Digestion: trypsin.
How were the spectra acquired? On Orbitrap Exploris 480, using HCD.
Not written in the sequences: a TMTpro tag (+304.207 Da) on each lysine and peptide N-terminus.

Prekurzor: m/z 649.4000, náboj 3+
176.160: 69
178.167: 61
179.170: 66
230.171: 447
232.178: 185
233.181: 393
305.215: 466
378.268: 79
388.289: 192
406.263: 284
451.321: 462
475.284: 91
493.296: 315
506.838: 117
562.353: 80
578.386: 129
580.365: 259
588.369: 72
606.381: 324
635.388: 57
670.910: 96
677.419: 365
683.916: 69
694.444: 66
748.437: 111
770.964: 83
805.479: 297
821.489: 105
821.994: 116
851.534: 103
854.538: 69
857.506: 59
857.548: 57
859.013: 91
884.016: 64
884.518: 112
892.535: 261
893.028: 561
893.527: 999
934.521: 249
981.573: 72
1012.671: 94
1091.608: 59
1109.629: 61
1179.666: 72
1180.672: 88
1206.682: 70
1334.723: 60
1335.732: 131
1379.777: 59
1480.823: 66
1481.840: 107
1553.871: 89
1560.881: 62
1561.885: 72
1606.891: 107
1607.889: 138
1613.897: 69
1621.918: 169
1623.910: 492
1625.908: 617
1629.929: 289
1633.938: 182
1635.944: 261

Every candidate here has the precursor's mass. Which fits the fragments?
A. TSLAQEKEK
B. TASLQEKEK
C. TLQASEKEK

(A)

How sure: near certain, 99%
Ion assignments:
- y1, 451.321
- y2, 580.365
- y3, 1012.671
- y3 2+, 506.838
- y5 2+, 635.388
- y6 2+, 670.910
- y8 2+, 770.964
- b1, 406.263
- b2, 493.296
- b3, 606.381
- b4, 677.419
- b5, 805.479
- b6, 934.521
- b7 2+, 683.916
- b8 2+, 748.437
- y2-H2O, 562.353
- b2-H2O, 475.284
- b3-H2O, 588.369
- a1, 378.268
- a3, 578.386
- intact tag, 305.215